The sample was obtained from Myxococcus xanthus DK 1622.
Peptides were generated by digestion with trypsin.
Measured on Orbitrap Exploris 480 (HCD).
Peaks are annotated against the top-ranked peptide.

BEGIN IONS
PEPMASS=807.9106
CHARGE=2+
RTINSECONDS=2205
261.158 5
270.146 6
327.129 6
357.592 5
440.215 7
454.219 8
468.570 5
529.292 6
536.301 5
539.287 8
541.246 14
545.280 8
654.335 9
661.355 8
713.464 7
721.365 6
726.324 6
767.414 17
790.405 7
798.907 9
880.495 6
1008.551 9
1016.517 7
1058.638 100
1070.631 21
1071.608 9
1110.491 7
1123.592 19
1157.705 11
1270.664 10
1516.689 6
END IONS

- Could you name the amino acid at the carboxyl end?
  K, lysine.

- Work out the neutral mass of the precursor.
  From (m/z − 1.00728) × 2 we get 1613.807 Da.

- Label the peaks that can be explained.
  454.22 is y3 +C(cam)FK, 541.25 is y4 +S, 654.34 is y5 +L, 767.41 is y6 +I, 880.50 is y7 +I, 1008.55 is y8 +Q, 1123.59 is y9 +D, 1270.66 is y10 +F, 721.37 is y12-NH3++, 798.91 is precursor-H2O++

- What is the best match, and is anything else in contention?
  VGTSFDQIILSC(cam)FK - 0.99

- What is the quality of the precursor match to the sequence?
  Computed m/z 807.9134, giving -3.5 ppm error.

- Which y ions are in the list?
  y3, y4, y5, y6, y7, y8, y9 and y10.

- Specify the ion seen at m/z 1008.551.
  You are looking at y8 at m/z 1008.551, which corresponds to the last 8 residues (QIILSCFK), charge 1+.